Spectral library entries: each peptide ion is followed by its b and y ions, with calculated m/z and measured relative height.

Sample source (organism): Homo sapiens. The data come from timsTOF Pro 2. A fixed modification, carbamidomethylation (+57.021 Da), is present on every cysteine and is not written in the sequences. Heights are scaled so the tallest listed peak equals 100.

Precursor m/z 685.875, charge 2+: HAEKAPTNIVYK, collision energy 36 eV
310.176 66 y2
338.146 42 b3
409.245 81 y3
466.241 100 b4
522.329 57 y4
537.278 62 b5
737.419 26 y6
834.472 43 y7
849.421 38 b8
905.509 62 y8
962.505 26 b9
1033.604 17 y9
1061.574 17 b10
1162.647 37 y10
1224.637 38 b11
1233.684 44 y11

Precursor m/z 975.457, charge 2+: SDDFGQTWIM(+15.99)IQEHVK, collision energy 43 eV
318.093 34 b3
383.240 39 y3
465.162 100 b4
512.283 40 y4
522.183 43 b5
640.341 43 y5
650.242 29 b6
751.289 33 b7
753.425 36 y6
900.461 24 y7
937.369 37 b8
1013.545 21 y8
1050.453 17 b9
1197.488 44 b10
1199.624 18 y9
1300.672 17 y10
1485.752 30 y12

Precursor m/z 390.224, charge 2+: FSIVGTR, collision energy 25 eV
235.108 12 b2
333.188 25 y3
432.257 66 y4
545.341 29 y5
632.373 100 y6

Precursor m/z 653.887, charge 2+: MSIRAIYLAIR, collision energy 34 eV
288.203 14 y2
359.240 9 y3
472.324 25 y4
635.388 100 y5
748.472 27 y6
819.509 5 y7
835.449 7 b7
948.534 9 b8

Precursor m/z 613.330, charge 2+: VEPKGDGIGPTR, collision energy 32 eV
326.171 92 b3
430.241 100 y4
543.325 68 y5
600.346 84 y6
626.314 55 b6
715.373 86 y7
772.395 97 y8
900.490 62 y9
997.543 68 y10
1126.585 54 y11